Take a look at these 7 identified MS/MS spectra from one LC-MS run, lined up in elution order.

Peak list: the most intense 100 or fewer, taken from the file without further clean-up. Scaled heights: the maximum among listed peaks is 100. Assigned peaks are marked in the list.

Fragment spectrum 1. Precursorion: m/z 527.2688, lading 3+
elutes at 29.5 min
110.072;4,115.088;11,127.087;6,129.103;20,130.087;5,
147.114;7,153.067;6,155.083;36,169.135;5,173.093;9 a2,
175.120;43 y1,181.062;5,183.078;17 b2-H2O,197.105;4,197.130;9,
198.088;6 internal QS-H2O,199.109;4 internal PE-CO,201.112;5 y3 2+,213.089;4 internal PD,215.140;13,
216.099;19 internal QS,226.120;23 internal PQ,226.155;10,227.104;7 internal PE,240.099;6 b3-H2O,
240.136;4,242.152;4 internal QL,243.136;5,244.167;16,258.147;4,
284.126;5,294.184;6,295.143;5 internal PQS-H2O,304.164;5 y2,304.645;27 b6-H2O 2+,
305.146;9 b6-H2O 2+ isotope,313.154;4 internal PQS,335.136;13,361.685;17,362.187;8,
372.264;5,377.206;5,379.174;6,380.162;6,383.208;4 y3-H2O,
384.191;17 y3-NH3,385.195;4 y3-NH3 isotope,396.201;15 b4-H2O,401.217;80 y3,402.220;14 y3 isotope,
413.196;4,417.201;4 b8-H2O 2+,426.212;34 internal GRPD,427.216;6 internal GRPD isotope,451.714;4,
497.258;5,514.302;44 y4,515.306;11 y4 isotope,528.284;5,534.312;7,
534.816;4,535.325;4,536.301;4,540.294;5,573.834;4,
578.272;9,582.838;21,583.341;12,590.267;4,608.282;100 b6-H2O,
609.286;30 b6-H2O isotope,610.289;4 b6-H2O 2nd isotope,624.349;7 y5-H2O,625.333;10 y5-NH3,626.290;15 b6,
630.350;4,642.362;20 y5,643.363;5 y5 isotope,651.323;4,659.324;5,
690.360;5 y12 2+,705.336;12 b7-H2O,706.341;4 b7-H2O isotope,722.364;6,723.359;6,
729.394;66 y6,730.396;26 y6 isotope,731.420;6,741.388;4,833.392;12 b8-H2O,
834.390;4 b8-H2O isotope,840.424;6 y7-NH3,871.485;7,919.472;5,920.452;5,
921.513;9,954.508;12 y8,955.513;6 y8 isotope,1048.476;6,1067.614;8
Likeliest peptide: [Acetyl]-SAGRPDPQSQLPER
Confidence in the match: 0.99
PTMs: acetylation on the N-terminus
Monoisotopic mass: 1578.7750 Da
Organism: Homo sapiens
Stretches of unproven order: S1-A2, G3-D6, P7-Q8

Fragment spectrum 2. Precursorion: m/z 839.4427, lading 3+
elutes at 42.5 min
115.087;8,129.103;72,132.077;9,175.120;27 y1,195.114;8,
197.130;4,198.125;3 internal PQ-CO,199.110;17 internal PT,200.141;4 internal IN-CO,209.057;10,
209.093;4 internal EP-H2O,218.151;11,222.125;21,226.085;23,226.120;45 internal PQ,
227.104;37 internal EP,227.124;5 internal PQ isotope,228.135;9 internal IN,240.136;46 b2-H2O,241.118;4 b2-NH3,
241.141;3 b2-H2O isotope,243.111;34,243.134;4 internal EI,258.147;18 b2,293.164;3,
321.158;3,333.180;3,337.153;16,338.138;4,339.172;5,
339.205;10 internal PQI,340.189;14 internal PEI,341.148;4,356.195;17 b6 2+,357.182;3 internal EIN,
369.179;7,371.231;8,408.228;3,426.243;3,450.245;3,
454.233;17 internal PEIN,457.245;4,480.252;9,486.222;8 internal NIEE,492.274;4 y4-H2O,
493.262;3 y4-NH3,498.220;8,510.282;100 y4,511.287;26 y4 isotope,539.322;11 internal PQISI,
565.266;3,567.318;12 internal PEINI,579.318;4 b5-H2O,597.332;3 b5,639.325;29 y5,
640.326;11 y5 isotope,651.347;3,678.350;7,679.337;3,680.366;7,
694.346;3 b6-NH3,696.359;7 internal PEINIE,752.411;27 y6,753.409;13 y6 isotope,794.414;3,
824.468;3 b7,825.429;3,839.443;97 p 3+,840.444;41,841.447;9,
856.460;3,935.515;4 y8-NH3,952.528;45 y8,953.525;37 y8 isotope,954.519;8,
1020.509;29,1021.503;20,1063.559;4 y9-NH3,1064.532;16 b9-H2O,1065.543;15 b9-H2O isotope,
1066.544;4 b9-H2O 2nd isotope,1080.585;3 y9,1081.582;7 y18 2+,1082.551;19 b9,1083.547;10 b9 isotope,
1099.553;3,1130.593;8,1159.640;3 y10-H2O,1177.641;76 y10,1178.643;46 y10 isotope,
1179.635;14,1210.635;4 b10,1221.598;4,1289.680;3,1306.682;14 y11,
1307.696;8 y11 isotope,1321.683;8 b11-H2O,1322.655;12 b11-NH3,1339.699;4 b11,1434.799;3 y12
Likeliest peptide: KEPEINIEEKEPQISIEPTHR
Confidence in the match: 0.99
PTMs: none
Monoisotopic mass: 2515.2918 Da
Organism: Homo sapiens
Stretches of unproven order: K1-E2, E4-I5, I14-S15, P18-H20

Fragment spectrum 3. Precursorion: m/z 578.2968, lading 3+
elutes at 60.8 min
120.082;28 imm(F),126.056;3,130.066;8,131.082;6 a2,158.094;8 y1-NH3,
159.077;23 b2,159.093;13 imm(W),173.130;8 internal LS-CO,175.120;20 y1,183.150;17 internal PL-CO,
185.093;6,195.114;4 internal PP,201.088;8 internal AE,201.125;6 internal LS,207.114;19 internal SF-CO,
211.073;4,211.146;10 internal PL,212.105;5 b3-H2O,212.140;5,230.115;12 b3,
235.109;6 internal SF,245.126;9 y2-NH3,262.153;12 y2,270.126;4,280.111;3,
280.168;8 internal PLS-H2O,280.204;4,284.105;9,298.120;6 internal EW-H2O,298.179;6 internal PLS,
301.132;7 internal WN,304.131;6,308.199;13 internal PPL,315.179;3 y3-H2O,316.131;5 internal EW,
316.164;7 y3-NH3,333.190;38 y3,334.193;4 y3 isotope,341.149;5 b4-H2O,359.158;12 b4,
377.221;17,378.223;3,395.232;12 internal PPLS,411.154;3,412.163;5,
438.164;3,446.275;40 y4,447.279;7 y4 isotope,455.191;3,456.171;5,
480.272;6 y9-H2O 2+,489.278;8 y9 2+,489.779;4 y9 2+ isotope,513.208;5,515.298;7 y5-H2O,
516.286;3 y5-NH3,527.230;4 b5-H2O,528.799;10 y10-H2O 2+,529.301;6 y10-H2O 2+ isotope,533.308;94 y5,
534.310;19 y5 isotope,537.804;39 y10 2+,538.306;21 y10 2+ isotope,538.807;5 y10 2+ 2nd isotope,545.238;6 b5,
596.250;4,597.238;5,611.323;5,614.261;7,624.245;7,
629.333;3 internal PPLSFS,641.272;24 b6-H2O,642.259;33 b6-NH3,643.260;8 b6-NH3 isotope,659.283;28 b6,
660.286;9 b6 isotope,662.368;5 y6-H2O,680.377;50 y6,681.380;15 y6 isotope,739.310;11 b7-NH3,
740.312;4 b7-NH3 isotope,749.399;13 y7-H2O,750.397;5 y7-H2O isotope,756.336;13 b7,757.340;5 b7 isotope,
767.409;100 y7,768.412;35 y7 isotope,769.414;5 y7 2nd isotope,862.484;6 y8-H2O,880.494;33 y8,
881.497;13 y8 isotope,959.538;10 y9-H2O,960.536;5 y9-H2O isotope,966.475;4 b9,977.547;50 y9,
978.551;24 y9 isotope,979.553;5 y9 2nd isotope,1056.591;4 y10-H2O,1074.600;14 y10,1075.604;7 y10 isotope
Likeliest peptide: TGAEWNPPLSFSLASR
Confidence in the match: 0.99
PTMs: none
Monoisotopic mass: 1731.8580 Da
Organism: Homo sapiens
Stretches of unproven order: T1-G2

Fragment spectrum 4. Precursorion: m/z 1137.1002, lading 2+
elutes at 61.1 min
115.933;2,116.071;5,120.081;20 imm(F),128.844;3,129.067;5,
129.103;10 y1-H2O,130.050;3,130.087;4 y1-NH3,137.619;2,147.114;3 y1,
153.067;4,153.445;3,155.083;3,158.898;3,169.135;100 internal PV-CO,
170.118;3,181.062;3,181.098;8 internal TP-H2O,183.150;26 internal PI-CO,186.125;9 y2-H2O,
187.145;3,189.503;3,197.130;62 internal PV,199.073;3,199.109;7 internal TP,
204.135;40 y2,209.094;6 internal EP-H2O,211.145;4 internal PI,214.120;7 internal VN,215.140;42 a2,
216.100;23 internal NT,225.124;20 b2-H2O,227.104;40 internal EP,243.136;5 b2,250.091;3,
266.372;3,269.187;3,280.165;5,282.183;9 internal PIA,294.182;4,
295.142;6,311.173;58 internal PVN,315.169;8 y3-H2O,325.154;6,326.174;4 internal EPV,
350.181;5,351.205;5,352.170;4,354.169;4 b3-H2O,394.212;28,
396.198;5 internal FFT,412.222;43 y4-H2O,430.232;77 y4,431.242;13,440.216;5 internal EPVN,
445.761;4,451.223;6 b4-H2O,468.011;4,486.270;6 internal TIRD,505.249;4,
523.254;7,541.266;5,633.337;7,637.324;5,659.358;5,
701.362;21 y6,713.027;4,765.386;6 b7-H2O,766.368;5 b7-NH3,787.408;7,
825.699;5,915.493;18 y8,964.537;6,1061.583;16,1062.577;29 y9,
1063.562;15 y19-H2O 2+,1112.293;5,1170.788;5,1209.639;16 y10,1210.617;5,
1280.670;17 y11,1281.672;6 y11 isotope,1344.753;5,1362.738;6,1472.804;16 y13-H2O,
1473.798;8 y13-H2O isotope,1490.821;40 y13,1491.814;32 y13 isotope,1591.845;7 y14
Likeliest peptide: ELEPVNTPIAFFTIRDPEGK
Confidence in the match: 0.99
PTMs: none
Monoisotopic mass: 2272.1739 Da
Organism: Homo sapiens
Stretches of unproven order: E1-L2, E3-N6, P8-I9, T13-I14, R15-D16, P17-E18

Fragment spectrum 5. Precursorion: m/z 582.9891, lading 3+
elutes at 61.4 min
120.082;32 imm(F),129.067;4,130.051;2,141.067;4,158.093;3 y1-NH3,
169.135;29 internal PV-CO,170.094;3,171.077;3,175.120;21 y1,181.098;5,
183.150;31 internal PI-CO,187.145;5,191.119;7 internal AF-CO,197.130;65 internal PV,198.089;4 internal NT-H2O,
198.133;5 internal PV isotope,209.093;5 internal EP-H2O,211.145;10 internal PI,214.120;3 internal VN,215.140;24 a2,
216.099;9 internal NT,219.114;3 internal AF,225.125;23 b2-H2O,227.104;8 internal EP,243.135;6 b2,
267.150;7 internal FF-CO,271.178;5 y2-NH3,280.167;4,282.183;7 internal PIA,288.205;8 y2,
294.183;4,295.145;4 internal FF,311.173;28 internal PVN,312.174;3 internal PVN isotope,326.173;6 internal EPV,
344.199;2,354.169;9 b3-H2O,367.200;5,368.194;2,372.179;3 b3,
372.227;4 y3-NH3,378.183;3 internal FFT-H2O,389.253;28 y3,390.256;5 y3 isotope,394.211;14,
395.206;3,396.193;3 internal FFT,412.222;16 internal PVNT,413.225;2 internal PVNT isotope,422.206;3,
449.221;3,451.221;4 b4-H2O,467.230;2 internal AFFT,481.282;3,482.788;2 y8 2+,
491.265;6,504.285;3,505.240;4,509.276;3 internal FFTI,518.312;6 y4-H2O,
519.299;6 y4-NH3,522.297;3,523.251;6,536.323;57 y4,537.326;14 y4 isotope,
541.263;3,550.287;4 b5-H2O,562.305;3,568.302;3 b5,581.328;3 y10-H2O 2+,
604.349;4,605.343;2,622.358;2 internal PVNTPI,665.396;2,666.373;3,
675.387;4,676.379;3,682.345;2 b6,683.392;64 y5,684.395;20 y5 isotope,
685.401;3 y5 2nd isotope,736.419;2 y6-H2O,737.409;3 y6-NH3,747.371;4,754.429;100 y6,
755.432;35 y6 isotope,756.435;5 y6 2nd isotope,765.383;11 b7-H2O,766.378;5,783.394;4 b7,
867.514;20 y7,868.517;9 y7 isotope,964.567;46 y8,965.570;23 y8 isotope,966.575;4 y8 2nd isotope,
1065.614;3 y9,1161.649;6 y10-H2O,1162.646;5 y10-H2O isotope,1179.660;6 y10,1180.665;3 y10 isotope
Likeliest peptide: ELEPVNTPIAFFTIR
Confidence in the match: 0.99
PTMs: none
Monoisotopic mass: 1745.9352 Da
Organism: Homo sapiens
Stretches of unproven order: E1-L2, P4-V5

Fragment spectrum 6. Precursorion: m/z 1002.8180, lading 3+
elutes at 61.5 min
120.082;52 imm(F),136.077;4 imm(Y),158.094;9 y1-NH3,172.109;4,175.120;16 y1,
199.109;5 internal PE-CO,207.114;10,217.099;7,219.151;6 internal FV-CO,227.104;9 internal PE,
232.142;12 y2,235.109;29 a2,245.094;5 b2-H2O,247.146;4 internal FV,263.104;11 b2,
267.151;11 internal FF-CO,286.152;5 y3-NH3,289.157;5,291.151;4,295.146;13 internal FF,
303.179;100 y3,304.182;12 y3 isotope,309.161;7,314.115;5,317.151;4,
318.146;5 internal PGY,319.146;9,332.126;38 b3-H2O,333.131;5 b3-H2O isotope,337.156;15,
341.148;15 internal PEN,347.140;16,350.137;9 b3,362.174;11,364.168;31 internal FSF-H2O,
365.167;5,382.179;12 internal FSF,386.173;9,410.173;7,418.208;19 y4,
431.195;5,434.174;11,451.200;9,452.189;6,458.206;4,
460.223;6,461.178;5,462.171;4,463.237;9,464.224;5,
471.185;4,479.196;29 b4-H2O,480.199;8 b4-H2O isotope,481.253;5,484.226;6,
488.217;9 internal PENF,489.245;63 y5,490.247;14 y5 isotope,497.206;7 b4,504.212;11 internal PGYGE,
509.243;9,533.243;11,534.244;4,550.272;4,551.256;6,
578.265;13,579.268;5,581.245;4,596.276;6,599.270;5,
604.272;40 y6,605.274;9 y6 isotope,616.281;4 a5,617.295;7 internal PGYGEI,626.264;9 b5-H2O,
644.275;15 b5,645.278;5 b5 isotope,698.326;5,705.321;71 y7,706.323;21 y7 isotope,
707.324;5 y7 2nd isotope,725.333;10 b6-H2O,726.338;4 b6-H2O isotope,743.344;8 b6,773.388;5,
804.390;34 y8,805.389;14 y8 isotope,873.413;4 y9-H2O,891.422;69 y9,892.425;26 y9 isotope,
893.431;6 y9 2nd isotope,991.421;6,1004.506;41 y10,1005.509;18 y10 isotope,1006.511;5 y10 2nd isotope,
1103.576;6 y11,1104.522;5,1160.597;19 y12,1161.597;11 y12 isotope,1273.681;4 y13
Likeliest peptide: DFSFFVPENFPGYGEIGVISVTDADAGR
Confidence in the match: 0.99
PTMs: none
Monoisotopic mass: 3005.4083 Da
Organism: Homo sapiens
Stretches of unproven order: D1-F2, P7-E15

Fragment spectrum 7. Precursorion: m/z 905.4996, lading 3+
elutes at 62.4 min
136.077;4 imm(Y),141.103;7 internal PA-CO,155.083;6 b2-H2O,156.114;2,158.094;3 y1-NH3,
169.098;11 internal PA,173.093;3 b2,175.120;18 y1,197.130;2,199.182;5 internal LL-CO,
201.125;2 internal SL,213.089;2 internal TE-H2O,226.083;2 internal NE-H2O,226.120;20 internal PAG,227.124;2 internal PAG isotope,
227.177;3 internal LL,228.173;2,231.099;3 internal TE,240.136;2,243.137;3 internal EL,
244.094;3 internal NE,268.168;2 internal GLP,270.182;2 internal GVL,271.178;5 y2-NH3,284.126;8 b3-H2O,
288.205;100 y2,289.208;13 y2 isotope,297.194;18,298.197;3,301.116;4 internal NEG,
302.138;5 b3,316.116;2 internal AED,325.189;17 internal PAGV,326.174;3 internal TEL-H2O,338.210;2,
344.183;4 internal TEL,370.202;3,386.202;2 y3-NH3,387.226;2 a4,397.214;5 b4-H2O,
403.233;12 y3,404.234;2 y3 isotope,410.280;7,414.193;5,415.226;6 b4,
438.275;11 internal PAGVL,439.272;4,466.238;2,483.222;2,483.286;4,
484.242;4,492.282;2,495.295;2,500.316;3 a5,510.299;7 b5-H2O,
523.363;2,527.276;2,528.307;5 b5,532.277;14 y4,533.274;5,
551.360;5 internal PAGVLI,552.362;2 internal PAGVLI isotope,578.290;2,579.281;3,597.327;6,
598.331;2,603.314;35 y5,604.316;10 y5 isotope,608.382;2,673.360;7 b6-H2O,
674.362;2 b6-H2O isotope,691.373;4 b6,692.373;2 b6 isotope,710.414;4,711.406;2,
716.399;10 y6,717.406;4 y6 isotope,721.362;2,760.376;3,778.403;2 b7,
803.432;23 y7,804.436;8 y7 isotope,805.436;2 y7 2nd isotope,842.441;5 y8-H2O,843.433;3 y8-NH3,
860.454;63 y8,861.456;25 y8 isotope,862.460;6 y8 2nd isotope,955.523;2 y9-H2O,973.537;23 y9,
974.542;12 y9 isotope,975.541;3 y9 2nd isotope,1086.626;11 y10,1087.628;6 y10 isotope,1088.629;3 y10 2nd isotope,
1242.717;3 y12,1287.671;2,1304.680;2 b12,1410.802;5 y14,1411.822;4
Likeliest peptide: ATELLYSLNEGLPAGVLIGSLAEDLR
Confidence in the match: 0.99
PTMs: none
Monoisotopic mass: 2713.4538 Da
Organism: Homo sapiens
Stretches of unproven order: A1-T2, L8-L12, P13-A14, G15-V16

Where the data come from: Source species: Homo sapiens. The sample was digested using trypsin. Ion dissociation was performed by HCD.